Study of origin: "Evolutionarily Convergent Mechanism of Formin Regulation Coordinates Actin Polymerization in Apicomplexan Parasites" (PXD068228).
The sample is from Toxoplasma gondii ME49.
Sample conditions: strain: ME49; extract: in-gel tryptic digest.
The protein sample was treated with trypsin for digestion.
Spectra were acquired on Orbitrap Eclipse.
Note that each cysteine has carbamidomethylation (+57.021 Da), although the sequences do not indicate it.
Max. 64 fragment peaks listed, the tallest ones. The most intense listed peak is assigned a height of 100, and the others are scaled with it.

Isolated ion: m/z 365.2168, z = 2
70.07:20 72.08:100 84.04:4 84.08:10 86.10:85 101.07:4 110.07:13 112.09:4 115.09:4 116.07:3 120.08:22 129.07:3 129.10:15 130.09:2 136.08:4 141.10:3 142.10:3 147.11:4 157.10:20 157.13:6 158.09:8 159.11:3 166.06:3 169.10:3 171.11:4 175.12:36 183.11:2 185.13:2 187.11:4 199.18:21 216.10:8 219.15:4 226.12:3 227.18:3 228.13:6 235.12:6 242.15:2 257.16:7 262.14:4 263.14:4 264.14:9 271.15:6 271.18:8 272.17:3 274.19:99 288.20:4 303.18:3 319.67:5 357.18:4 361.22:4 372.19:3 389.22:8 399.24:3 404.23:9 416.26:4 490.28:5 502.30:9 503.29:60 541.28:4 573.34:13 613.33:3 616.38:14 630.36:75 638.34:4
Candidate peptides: {"VGALDVR": "99%"}
Modified residues: none
Theoretical neutral mass: 728.4181 Da
Bonds covered: 6 of 6
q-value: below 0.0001
Precursor neutral mass: 728.419 Da
Residues the ladder does not order: none
Ion assignments: 175.12 [y1]; 274.19 [y2]; 389.22 [y3]; 502.30 [y4]; 573.34 [y5]; 630.36 [y6]; 157.10 [b2]; 228.13 [b3]; 158.09 [y1-NH3]; 257.16 [y2-NH3]; 372.19 [y3-NH3]; 613.33 [y6-NH3]; 129.10 [a2]; 101.07 [GA-CO internal]; 129.07 [GA internal]; 157.13 [AL-CO internal]; 185.13 [AL internal]; 242.15 [GAL internal]; 357.18 [GALD internal]; 72.08 [imm V]; 86.10 [imm L/I]; 112.09 [imm R-NH3]
Further peaks fit a co-eluting peptide: DKACVFVPHTAGR/4 at m/z 365.19, with 303.18 [y3]; 404.23 [y4]; 541.28 [y5]; 638.34 [y6]